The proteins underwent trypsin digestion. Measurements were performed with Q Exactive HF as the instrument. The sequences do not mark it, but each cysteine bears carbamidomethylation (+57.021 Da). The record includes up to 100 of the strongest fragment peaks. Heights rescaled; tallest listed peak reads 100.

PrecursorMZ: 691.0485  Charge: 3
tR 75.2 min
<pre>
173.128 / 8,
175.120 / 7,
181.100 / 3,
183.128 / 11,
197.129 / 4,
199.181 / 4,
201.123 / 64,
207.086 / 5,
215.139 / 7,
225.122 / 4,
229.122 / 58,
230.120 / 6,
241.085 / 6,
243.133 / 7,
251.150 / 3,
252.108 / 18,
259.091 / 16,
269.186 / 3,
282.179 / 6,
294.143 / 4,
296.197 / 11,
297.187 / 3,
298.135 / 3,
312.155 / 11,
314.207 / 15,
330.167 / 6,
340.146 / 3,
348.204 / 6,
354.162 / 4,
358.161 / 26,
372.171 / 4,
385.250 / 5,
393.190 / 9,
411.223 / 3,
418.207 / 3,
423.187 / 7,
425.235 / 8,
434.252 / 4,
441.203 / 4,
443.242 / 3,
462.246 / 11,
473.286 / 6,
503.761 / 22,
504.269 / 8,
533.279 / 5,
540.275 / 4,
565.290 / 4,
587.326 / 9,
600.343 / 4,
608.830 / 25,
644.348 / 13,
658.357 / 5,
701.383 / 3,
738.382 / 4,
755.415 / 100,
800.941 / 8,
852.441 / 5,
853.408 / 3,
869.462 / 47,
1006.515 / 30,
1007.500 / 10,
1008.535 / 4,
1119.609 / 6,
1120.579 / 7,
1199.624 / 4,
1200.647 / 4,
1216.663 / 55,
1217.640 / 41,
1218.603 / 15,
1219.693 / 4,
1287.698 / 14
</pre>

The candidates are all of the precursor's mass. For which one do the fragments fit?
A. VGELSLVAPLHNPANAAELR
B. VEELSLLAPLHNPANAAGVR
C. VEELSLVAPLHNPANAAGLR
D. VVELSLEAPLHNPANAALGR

B, sequence VEELSLLAPLHNPANAAGVR. Number of matched b and y ions: 1 for A, 16 for B, 4 for C and 1 for D.

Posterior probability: 99%
Labelled peaks:
175.12,y_1
473.29,y_5
587.33,y_6
658.36,y_7
755.42,y_8
869.46,y_9
1006.52,y_10
503.76,y_10^2
1119.61,y_11
1216.66,y_12
608.83,y_12^2
1287.70,y_13
644.35,y_13^2
800.94,y_16^2
229.12,b_2
358.16,b_3
738.38,y_8-NH3
852.44,y_9-NH3
1199.62,y_12-NH3
340.15,b_3-H2O
540.28,b_5-H2O
201.12,a_2
330.17,a_3
215.14,internal EL-CO
225.12,internal EL-H2O
243.13,internal EL
251.15,internal LH
252.11,internal HN
259.09,internal EE
282.18,internal LAP
296.20,internal LSL-H2O
314.21,internal LSL
348.20,internal PLH
462.25,internal PLHN